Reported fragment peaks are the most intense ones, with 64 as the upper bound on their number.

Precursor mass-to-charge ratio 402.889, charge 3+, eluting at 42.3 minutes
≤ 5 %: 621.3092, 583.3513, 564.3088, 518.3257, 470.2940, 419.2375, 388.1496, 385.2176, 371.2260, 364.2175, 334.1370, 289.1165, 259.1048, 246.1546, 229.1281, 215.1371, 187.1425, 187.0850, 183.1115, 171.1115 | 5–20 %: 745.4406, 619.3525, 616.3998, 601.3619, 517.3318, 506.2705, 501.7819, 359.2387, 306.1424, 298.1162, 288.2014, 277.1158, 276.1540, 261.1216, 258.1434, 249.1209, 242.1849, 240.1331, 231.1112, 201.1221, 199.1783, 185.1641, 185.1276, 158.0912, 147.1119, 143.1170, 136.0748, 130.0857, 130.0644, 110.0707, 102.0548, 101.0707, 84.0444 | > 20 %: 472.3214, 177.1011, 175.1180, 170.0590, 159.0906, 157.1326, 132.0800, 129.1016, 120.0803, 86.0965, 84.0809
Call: WQFEVLKEK, very strong, 99%
PTMs: none
Formula: C58H87N13O15
Intensity explained: 47%
Cleavages seen: 5 of 8
Measured neutral mass: 1205.645 Da
Identified fragments: 84.0444 = Imm-E-H2O | 84.0809 = Imm-K-NH3 | 86.0965 = Imm-L/I | 101.0707 = Imm-Q | 102.0548 = Imm-E | 120.0803 = Imm-F | 129.1016 = y1-H2O | 130.0857 = y1-NH3 | 147.1119 = y1 | 159.0906 = Imm-W | 258.1434 = y2-H2O | 276.1540 = y2 | 298.1162 = b2-NH3 | 364.2175 = y6-H2O^2+ | 371.2260 = internal LKE | 470.2940 = internal EVLK | 501.7819 = y8-H2O^2+ | 517.3318 = y4 | 616.3998 = y5 | 745.4406 = y6

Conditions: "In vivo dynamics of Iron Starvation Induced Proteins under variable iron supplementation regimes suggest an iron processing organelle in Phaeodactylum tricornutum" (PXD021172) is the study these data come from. The sample material stems from Phaeodactylum tricornutum. Experimental condition: material: cells. Proteolysis was carried out with trypsin. Analysis was carried out on Q Exactive Plus.